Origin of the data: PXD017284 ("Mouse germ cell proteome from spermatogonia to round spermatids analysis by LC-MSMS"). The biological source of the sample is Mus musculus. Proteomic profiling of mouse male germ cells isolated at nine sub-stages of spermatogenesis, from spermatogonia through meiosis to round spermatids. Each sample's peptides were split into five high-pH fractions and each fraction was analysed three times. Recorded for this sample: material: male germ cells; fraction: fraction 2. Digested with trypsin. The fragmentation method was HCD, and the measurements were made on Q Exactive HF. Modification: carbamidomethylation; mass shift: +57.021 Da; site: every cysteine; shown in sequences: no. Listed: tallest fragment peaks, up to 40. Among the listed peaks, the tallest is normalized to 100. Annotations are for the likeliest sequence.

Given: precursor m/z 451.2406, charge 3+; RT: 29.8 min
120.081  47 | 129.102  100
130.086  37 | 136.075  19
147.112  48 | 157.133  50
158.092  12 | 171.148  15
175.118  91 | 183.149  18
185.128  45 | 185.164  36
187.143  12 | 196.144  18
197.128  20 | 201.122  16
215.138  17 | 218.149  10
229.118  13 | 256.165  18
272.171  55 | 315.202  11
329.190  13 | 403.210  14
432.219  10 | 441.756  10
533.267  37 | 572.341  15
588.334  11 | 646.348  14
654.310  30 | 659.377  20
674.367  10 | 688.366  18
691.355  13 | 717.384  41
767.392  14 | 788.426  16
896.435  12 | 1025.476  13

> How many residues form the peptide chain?
12 residues long.

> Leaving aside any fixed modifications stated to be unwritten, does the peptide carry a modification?
Negative.

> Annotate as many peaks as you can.
y1-NH3+ (158.092) | y1+ (175.118) | y2+ (272.171) | y3+ (403.210) | y6+ (654.310) | y7+ (767.392) | y8+ (896.435) | y9+ (1025.476)

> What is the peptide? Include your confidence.
KVVEELGGHMPR
Estimated probability: 0.99
Probable co-eluting peptide: LAALTAADR, charge 2, m/z 451.26; its peaks: b2+ (185.128) | b3+ (256.165) | y4+ (432.219) | y5+ (533.267) | y6+ (646.348) | y7+ (717.384) | y8+ (788.426)